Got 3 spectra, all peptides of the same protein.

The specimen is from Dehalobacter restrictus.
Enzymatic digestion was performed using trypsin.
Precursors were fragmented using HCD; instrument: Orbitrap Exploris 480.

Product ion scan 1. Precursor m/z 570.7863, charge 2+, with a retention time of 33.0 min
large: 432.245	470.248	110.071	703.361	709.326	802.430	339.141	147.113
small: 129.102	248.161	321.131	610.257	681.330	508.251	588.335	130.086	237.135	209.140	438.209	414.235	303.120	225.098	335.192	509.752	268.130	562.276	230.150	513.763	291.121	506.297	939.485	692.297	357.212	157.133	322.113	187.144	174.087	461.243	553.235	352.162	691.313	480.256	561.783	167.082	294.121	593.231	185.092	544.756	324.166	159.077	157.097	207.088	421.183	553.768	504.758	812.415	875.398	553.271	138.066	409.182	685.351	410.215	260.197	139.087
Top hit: NSHVDGVPSTK
Posterior probability: 99%
Fragment assignments:
147.113,y1
248.161,y2
335.192,y3
432.245,y4
588.335,y6
703.361,y7
802.430,y8
939.485,y9
470.248,y9^2+
513.763,y10^2+
339.141,b3
438.209,b4
553.235,b5
610.257,b6
709.326,b7
129.102,y1-H2O
130.086,y1-NH3
230.150,y2-H2O
414.235,y4-H2O
685.351,y7-H2O
461.243,y9-H2O^2+
504.758,y10-H2O^2+
321.131,b3-H2O
322.113,b3-NH3
421.183,b4-NH3
593.231,b6-NH3
691.313,b7-H2O
692.297,b7-NH3
875.398,b9-H2O
174.087,a2
410.215,a4
681.330,a7
561.783,p-H2O^2+
562.276,p-NH3^2+
157.097,internal GV
167.082,internal PS-H2O
185.092,internal PS
207.088,internal SH-H2O
209.140,internal HV-CO
225.098,internal SH
237.135,internal HV
324.166,internal SHV
352.162,internal HVD
409.182,internal HVDG
110.071,imm. H

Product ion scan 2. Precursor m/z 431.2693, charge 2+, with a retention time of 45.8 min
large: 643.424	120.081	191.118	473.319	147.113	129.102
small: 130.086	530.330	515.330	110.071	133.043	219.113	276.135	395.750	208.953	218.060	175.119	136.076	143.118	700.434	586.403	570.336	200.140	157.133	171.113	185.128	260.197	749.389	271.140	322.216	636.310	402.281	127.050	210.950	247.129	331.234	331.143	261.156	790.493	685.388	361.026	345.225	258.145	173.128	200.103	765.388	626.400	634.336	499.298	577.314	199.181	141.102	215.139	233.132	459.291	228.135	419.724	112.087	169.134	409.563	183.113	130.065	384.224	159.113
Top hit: AFGLAVRK
Posterior probability: 99%
Fragment assignments:
147.113,y1
402.281,y3
473.319,y4
586.403,y5
643.424,y6
322.216,y6^2+
790.493,y7
395.750,y7^2+
219.113,b2
276.135,b3
129.102,y1-H2O
130.086,y1-NH3
626.400,y6-NH3
191.118,a2
143.118,internal GL-CO
157.133,internal LA-CO
171.113,internal GL
185.128,internal LA
112.087,imm. R-NH3
120.081,imm. F

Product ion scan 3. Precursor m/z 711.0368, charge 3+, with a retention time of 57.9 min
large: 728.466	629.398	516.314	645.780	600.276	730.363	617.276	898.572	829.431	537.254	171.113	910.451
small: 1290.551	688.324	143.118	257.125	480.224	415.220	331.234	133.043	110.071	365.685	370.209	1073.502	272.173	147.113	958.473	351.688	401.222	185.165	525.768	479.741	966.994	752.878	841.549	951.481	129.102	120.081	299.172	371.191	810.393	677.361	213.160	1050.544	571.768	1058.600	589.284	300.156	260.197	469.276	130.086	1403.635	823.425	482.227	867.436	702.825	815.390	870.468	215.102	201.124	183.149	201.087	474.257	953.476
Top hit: VDQHHLVEDC[Carbamidomethyl]GIVLGQALK
Posterior probability: 99%
Fragment assignments:
147.113,y1
260.197,y2
331.234,y3
516.314,y5
629.398,y6
728.466,y7
841.549,y8
898.572,y9
1058.600,y10
215.102,b2
480.224,b4
617.276,b5
730.363,b6
365.685,b6^2+
829.431,b7
415.220,b7^2+
958.473,b8
479.741,b8^2+
1073.502,b9
537.254,b9^2+
1290.551,b11
645.780,b11^2+
1403.635,b12
129.102,y1-H2O
130.086,y1-NH3
589.284,a5
143.118,internal GI-CO
171.113,internal GI
185.165,internal LV-CO
213.160,internal LV
257.125,internal GQA
299.172,internal LGQ
370.209,internal LGQA
110.071,imm. H
133.043,imm. C(cam)

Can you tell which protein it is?
Imidazoleglycerol-phosphate dehydratase (hisB, A0A857DIL6).

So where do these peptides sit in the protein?
VDQHHLVEDCGIVLGQALK (61-79), AFGLAVRK (173-180), NSHVDGVPSTK (181-191).

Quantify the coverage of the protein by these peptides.
Together they cover 38 out of 194 residues (20%).